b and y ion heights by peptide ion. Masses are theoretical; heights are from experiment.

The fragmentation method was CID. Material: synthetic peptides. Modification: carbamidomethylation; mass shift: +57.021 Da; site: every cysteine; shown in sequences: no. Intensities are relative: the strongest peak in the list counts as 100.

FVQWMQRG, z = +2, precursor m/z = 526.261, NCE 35
232.140 12 y2+
246.123 1 y4++
247.144 26 b2+
360.199 30 y3+
375.203 41 b3+
403.192 48 y6++
452.727 5 y7++
488.745 51 b7++
491.239 38 y4+
561.282 18 b4+
677.319 100 y5+
692.323 15 b5+
805.377 86 y6+
820.381 7 b6+
904.446 2 y7+

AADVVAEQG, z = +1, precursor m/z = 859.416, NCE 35
258.108 1 b3+
357.177 4 b4+
404.178 4 y4+
456.245 19 b5+
503.246 5 y5+
527.282 19 b6+
602.314 2 y6+
656.325 74 b7+
717.341 3 y7+
784.384 100 b8+

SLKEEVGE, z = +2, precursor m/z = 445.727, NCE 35
148.060 15 y1+
201.123 23 b2+
205.082 35 y2+
304.150 12 y3+
329.218 4 b3+
345.669 3 y6++
372.200 8 b7++
402.211 5 y7++
433.193 3 y4+
458.261 3 b4+
562.235 11 y5+
587.304 17 b5+
686.372 68 b6+
690.330 100 y6+
743.393 28 b7+
803.415 2 y7+

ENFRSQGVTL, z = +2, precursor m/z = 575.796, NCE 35
233.150 79 y2+
244.093 2 b2+
332.218 2 y3+
389.239 5 y4+
410.191 7 b7++
454.253 2 y8++
459.725 17 b8++
510.249 76 b9++
511.275 19 y9++
517.298 4 y5+
547.262 16 b4+
604.330 3 y6+
634.294 2 b5+
760.431 4 y7+
762.353 12 b6+
819.374 6 b7+
907.500 4 y8+
918.443 100 b8+
1019.490 3 b9+